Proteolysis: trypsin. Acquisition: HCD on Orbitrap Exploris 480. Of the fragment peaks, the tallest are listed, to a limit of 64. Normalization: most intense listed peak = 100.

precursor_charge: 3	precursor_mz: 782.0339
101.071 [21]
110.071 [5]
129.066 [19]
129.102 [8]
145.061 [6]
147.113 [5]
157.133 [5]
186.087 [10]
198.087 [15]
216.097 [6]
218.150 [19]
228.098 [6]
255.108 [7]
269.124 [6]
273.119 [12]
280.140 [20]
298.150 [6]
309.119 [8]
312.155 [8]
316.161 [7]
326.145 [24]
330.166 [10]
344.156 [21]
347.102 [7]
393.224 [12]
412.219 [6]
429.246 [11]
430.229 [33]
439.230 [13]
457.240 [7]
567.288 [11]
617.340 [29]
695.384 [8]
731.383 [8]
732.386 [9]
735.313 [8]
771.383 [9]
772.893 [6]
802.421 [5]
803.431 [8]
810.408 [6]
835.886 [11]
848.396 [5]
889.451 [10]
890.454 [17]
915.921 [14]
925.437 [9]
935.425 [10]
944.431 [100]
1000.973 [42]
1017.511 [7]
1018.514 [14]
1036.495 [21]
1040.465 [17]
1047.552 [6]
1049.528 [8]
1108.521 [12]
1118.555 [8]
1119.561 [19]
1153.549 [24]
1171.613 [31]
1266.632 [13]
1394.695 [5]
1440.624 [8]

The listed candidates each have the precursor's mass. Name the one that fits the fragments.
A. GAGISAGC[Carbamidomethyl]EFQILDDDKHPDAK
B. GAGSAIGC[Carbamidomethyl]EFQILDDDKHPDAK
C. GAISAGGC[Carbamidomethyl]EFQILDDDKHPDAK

The answer is B.

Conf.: 0.99
Fragment annotation: 101.07: a2+; 110.07: H immonium; 129.07: b2+; 129.10: y1-H2O+; 145.06: int GS; 147.11: y1+; 186.09: b3+; 198.09: int AGS-H2O; 216.10: int AGS; 218.15: y2+; 255.11: b4-H2O+; 273.12: b4+; 316.16: a5+; 326.15: b5-H2O+; 344.16: b5+; 347.10: int GC[Carbamidomethyl]E; 412.22: y4-H2O+; 429.25: a6+; 430.23: y4+; 439.23: b6-H2O+; 457.24: b6+; 567.29: y5+; 695.38: y6+; 771.38: y13++; 810.41: y7+; 915.92: y15++; 925.44: y8+; 935.43: y16-H2O++; 944.43: y16++; 1000.97: y17++; 1036.50: y18++; 1040.47: y9+; 1108.52: y20++; 1153.55: y10+; 1266.63: y11+; 1394.70: y12+
Another precursor seems to contribute: LSELTQSANPPFTR, 2+, precursor 780.90. Ions: 330.17: b3+; 617.34: y5+; 731.38: y6+; 802.42: y7+; 889.45: y8+; 1017.51: y9+; 1118.56: y10+